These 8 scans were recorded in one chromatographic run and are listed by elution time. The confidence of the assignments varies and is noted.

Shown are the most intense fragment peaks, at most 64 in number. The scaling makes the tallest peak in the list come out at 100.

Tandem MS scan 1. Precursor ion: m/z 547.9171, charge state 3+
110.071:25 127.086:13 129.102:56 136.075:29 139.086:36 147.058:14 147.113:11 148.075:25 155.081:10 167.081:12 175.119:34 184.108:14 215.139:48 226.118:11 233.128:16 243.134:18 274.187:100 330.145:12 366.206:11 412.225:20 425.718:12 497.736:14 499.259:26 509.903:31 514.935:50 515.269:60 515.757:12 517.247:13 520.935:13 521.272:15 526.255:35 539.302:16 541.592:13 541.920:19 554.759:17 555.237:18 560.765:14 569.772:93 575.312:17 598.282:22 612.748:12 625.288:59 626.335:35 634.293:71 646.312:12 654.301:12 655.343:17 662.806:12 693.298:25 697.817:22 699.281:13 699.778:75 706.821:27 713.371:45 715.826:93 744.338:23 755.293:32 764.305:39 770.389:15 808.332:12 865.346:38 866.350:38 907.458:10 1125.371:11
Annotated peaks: 569.772 [y12++]; 715.826 [y14++]; 634.293 [y13++]; 625.288 [y13-H2O++]; 713.371 [y7]; 626.335 [y6]; 526.255 [y11++]; 175.119 [y1]; 509.903 [y15+++]; 136.075 [imm(Y)]; 706.821 [y14-H2O++]; 110.071 [imm(H)]; 541.920 [parent-H2O+++]; 539.302 [y5]; 560.765 [y12-H2O++]; 184.108 [a2]; 517.247 [y11-H2O++]; 425.718 [y8++]; 907.458 [y9]
Top hit: [Carbamidomethyl]-GPYESGSGHSSGLGHR (50%); alternatively GPYE[Carbamidomethyl]SGSGHSSGLGHR (20%)

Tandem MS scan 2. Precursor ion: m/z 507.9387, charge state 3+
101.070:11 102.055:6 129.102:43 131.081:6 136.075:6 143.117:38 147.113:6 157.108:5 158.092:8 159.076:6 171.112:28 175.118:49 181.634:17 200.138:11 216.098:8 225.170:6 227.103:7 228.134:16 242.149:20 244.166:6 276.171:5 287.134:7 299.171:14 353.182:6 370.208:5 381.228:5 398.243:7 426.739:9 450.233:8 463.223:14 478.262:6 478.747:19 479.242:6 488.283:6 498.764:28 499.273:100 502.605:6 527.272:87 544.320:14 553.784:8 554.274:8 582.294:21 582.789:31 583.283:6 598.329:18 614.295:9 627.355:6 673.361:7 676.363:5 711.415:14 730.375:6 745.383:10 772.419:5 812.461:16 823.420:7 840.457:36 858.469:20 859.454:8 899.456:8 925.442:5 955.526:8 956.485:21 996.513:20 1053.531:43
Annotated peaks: 527.272 [y9++]; 129.102 [y1-H2O]; 1053.531 [y9]; 143.117 [a2]; 582.789 [y10-NH3++]; 171.112 [b2]; 956.485 [y8]; 582.294 [y10-H2O++]; 242.149 [b3]; 478.747 [y8++]; 299.171 [AVQ internal]; 544.320 [y5]; 101.070 [imm(Q)]; 673.361 [y6]; 147.113 [y1]; 102.055 [imm(E)]; 370.208 [AAVQ internal]; 676.363 [y12++]
Top hit: VAAVQPPE[Carbamidomethyl]EGPSRK (45%); alternatively VAAVQPPEE[Carbamidomethyl]GPSRK (20%); alternatively [Carbamidomethyl]-VAAVQPPEEGPSRK (5%)

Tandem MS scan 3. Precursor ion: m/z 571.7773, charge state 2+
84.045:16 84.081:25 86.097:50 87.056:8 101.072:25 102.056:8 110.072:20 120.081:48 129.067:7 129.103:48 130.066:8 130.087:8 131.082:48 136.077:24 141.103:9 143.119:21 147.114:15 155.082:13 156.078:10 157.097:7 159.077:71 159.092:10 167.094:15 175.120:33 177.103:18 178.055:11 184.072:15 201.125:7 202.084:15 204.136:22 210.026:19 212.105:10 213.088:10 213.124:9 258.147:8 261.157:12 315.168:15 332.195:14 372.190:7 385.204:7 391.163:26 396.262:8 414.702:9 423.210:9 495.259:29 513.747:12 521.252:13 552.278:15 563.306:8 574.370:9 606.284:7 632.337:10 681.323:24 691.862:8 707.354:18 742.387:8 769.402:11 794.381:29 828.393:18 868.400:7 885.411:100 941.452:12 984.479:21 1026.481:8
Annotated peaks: 885.411 [y7]; 159.077 [b2]; 120.081 [imm(F)]; 131.082 [a2]; 129.103 [y1-H2O]; 495.259 [y4]; 391.163 [GFE[Carbamidomethyl] internal]; 101.072 [imm(Q)]; 84.081 [imm(K-NH3)]; 681.323 [y5]; 136.077 [imm(Y)]; 204.136 [y2]; 984.479 [y8]; 828.393 [y6]; 84.045 [imm(Q-NH3)]; 315.168 [b4]; 147.114 [y1]; 332.195 [y3]; 414.702 [y6++]; 258.147 [b3]; 130.087 [y1-NH3]; 157.097 [VG internal]
Top hit: SAVGFE[Carbamidomethyl]YQGK (70%)

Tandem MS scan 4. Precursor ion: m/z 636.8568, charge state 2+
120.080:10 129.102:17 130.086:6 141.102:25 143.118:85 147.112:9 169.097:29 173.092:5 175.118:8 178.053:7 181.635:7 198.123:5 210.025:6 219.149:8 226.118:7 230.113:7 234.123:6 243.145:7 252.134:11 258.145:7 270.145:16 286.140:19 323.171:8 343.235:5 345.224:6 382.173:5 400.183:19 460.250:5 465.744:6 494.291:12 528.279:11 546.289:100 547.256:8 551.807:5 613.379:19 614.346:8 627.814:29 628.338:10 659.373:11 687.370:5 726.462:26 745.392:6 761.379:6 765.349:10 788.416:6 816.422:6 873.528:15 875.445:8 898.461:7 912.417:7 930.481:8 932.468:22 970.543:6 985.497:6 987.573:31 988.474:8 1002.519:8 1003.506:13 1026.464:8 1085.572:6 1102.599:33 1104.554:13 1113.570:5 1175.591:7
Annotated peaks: 143.118 [a1]; 1102.599 [y9]; 987.573 [y8]; 726.462 [y6]; 613.379 [y5]; 400.183 [b3]; 286.140 [b2]; 129.102 [y1-H2O]; 873.528 [y7]; 494.291 [y8++]; 120.080 [imm(F)]; 628.338 [parent-NH3++]; 147.112 [y1]; 930.481 [b7]; 547.256 [b4]; 258.145 [a2]; 130.086 [y1-NH3]; 465.744 [b7++]; 1085.572 [y9-NH3]; 970.543 [y8-NH3]; 551.807 [y9++]; 382.173 [b3-H2O]; 343.235 [y3]
Top hit: [Carbamidomethyl]-LDNFINRPVK (80%)

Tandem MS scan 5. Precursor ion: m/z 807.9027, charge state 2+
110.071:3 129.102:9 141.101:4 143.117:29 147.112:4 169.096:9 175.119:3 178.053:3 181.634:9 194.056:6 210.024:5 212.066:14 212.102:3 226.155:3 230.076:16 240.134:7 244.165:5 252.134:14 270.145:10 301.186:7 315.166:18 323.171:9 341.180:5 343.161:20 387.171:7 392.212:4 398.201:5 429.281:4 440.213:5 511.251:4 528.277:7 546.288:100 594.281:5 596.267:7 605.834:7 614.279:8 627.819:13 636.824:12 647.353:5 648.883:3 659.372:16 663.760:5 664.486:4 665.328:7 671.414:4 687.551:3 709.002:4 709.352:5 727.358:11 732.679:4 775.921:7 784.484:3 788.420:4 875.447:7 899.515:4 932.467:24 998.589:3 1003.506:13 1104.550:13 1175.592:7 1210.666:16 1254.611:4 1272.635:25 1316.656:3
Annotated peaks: 546.288 [y6]; 1272.635 [y14]; 932.467 [y10]; 343.161 [b3]; 315.166 [a3]; 230.076 [b2]; 659.372 [y7]; 252.134 [PAT-H2O internal]; 212.066 [b2-H2O]; 1104.550 [y12]; 1003.506 [y11]; 627.819 [y14-H2O++]; 636.824 [y14++]; 270.145 [PAT internal]; 129.102 [y1-H2O]; 169.096 [PA internal]; 875.447 [y9]; 665.328 [b7-H2O]; 528.277 [y6-H2O]; 1175.592 [y13]; 398.201 [PATAG internal]; 594.281 [b6-H2O]; 440.213 [b4]; 341.180 [PATA internal]; 141.101 [PA-CO internal]; 788.420 [y8]; 511.251 [b5]; 147.112 [y1]; 392.212 [y4]; 212.102 [PGG internal]
Top hit: [Formyl]-SNLPATAGSEIPGGSTK (80%); alternatively S[Formyl]NLPATAGSEIPGGSTK (10%)

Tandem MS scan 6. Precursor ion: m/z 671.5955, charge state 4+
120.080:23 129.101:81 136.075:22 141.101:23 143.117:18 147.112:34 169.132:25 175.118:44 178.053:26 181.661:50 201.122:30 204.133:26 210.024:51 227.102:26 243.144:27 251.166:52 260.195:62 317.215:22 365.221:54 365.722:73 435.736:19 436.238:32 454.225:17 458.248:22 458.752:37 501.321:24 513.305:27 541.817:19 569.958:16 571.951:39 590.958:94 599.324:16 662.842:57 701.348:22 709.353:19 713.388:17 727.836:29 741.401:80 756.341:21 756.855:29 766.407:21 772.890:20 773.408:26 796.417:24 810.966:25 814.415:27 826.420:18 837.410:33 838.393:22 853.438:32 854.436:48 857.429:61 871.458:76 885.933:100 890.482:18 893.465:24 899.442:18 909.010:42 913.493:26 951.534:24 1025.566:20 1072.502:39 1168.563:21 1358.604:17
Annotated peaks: 885.933 [y15++]; 590.958 [y15+++]; 129.101 [y1-H2O]; 260.195 [y2]; 857.429 [y23+++]; 147.112 [y1]; 837.410 [y14++]; 513.305 [y4-H2O]; 913.493 [b9]; 796.417 [b8-H2O]; 951.534 [y8-H2O]; 141.101 [b3-H2O++]; 772.890 [y13++]; 541.817 [y9++]; 599.324 [y10++]
Top hit: LKGEIDASVPEM[Oxidation]EADLRGPQVD[Carbamidomethyl]IK (20%); alternatively LKGEIDASVPEM[Oxidation]EAD[Carbamidomethyl]LRGPQVDIK (10%)

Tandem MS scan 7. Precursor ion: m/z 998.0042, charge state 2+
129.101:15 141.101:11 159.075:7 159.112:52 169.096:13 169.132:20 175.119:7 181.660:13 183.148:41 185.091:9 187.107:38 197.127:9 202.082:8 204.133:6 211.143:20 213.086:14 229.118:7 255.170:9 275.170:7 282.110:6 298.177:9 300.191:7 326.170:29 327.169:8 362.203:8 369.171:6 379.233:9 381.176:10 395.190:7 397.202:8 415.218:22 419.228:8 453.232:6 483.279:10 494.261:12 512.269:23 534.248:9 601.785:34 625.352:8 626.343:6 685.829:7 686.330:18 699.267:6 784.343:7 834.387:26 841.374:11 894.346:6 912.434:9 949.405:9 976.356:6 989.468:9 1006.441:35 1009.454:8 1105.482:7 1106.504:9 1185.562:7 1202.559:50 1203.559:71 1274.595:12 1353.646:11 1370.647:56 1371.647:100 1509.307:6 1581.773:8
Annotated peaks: 1203.559 [y12 13C]; 1370.647 [y14]; 159.112 [a2]; 1202.559 [y12]; 183.148 [PI-CO internal]; 187.107 [b2]; 1006.441 [y10]; 601.785 [y12++]; 326.170 [IDP internal]; 834.387 [y8]; 512.269 [b5]; 415.218 [b4]; 169.132 [PV-CO internal]; 211.143 [PI internal]; 129.101 [y1-H2O]; 213.086 [DP internal]; 169.096 [b2-H2O]; 494.261 [b5-H2O]; 949.405 [y9]; 185.091 [DP-CO internal]; 534.248 [y5]; 197.127 [PV internal]; 379.233 [PIPA internal]; 625.352 [b6]; 202.082 [SN internal]; 362.203 [y4]; 397.202 [b4-H2O]; 685.829 [y14++]; 229.118 [ID internal]; 300.191 [b3]; 275.170 [y3]
Top hit: SVIDPIPAPVGDSNVD[Carbamidomethyl]SGAK (70%)

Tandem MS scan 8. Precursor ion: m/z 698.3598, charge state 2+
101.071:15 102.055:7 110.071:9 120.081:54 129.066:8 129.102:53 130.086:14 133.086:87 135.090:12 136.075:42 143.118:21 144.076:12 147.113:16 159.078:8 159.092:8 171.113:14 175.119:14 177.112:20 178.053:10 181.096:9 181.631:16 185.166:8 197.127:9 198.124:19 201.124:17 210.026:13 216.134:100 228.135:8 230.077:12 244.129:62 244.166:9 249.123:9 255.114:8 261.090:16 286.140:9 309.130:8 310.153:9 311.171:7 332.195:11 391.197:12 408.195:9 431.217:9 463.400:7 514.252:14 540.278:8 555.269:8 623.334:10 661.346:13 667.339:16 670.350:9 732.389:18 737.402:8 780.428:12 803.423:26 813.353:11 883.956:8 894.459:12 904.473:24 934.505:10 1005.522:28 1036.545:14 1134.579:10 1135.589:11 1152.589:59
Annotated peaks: 216.134 [a2]; 244.129 [b2]; 1152.589 [y11]; 120.081 [imm(F)]; 129.102 [y1-H2O]; 1005.522 [y10]; 803.423 [y8]; 904.473 [y9]; 732.389 [y7]; 147.113 [y1]; 130.086 [y1-NH3]; 661.346 [y6]; 391.197 [b3]; 1135.589 [y11-H2O 13C]; 332.195 [y3]; 1134.579 [y11-H2O]; 102.055 [imm(E)]
Top hit: [Carbamidomethyl]-SVFTTAASELANK (50%)

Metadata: The material is from Mus musculus. Enzyme used for proteolysis: trypsin. These are HCD spectra acquired on Orbitrap Eclipse.